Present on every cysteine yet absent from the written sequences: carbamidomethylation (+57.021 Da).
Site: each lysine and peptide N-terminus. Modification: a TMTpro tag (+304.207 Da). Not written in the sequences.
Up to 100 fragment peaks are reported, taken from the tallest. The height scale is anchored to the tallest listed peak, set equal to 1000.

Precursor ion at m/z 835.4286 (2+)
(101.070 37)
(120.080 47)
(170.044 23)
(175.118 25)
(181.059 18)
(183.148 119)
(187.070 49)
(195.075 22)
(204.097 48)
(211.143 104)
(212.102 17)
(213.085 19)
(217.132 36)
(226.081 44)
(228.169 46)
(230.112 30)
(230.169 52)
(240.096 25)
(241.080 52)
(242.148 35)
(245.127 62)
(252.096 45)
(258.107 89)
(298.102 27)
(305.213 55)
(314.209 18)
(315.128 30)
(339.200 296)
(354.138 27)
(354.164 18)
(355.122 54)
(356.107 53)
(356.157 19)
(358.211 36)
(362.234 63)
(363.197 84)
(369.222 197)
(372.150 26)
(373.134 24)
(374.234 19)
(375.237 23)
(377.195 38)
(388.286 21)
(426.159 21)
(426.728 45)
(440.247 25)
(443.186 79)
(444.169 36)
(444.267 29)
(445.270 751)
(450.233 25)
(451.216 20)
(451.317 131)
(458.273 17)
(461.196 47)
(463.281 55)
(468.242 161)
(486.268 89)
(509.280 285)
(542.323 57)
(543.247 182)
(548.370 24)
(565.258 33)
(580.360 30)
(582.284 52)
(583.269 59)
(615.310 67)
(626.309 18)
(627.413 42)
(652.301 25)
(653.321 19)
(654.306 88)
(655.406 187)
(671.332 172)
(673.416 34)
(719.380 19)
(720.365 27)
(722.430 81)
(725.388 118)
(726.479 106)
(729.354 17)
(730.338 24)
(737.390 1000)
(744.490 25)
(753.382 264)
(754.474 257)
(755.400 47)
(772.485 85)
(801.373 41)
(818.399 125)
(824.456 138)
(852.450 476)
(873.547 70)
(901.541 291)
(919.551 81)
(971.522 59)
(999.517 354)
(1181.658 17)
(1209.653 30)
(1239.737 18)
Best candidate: GT[Phospho]PLVFPLQENA
Confidence in the match: almost certain, 99%
PTMs: phosphorylation on T2; Mass error: -1.3 ppm; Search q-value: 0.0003; Measured neutral mass: 1668.843 Da; Order taken from the database: P3-L4, P7-L8, Q9-E10, N11-A12
Fragment annotation: 101.070 immonium Q | 120.080 immonium F | 183.148 int(PL-CO) | 187.070 y2-NH3 | 204.097 y2 | 211.143 int(PL) | 217.132 int(FP-CO) | 230.112 int(QE-CO) | 240.096 int(QE-H2O) | 242.148 int(LQ) | 245.127 int(FP) | 258.107 int(QE) | 305.213 intact tag | 315.128 y3-H2O | 339.200 int(PLQ) | 354.138 int(QEN-H2O) | 358.211 int(FPL) | 362.234 b1 | 372.150 int(QEN) | 443.186 y4-H2O | 444.169 y4-NH3 | 445.270 b2-H3PO4 | 461.196 y4 | 468.242 int(PLQE) | 486.268 int(FPLQ) | 542.323 b3-H3PO4 | 543.247 b2 | 582.284 int(PLQEN) | 653.321 y6-H2O | 654.306 y6-NH3 | 655.406 b4-H3PO4 | 671.332 y6 | 725.388 a4 | 753.382 b4 | 754.474 b5-H3PO4 | 801.373 y7-NH3 | 818.399 y7 | 824.456 a5 | 852.450 b5 | 901.541 b6-H3PO4 | 971.522 a6 | 999.517 b6 | 1181.658 a8 | 1209.653 b8 | 1239.737 b9-H3PO4

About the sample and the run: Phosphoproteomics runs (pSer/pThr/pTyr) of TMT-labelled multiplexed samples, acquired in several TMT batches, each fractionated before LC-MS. Experimental condition: fraction: 1. The protease used was trypsin. Fragmentation = HCD.